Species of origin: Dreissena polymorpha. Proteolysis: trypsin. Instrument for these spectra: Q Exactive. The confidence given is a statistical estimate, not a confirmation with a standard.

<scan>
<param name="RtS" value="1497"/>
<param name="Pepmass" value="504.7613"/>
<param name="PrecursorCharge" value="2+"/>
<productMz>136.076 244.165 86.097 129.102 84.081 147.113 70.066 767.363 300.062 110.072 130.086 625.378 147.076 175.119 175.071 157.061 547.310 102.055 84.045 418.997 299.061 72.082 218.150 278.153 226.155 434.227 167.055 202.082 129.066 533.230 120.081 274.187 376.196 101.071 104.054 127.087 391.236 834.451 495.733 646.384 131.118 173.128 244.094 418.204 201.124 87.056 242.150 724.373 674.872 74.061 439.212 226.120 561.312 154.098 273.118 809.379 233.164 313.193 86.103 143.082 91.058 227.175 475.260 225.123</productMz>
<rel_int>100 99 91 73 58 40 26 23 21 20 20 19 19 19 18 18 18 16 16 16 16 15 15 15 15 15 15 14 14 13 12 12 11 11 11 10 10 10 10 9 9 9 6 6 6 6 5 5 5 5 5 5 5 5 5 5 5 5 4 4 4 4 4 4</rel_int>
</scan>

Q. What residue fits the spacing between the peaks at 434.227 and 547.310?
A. The match is leucine or isoleucine (L/I): gap 113.083, residue mass 113.084.

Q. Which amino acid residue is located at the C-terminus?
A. K = lysine.

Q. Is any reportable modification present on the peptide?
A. Nope.

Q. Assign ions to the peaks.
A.
147.113: y1 +K
218.150: y2 +A
434.227: y4 +SE
547.310: y5 +L
646.384: y6 +V
834.451: y8 +ST
175.071: b2 +SS
129.102: y1-H2O
130.086: y1-NH3
201.124: y2-NH3
157.061: b2-H2O
244.094: b3-H2O
147.076: a2
72.082: V immonium
74.061: T immonium
84.045: E-H2O immonium
84.081: K-NH3 immonium
86.097: L/I immonium
102.055: E immonium

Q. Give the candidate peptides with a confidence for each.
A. {"SSSTVLSEAK": "90%"}

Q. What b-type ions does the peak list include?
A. b2.

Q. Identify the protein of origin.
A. NACHT domain-containing protein (DPMN_091575, A0A9D4QZD1), residues 596 to 605.

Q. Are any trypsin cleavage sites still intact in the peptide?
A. Missed cleavages: none.